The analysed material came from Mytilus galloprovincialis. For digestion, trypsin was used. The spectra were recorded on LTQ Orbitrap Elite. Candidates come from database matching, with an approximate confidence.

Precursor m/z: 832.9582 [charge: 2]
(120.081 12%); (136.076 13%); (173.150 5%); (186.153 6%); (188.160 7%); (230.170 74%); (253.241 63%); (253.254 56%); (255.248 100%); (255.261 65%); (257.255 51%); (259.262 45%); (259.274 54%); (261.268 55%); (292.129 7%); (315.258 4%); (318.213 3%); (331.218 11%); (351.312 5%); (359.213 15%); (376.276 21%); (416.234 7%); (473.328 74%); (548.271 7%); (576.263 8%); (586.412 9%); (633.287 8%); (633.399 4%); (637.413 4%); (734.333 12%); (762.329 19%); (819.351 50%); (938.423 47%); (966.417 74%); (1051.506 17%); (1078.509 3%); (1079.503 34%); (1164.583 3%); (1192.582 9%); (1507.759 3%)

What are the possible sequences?
(+229.16)-EGC(+57.02)GEGFIIPK(+229.16)
Match confidence: 0.99

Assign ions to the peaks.
mz,ion
120.081,immonium F
230.170,intact tag
331.218,a1
359.213,b1
376.276,y1
416.234,b2
473.328,y2
548.271,a3
576.263,b3
586.412,y3
633.287,b4
734.333,a5
762.329,b5
819.351,b6
938.423,a7
966.417,b7
1051.506,a8
1079.503,b8
1192.582,b9

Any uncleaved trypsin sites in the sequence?
Count: 0.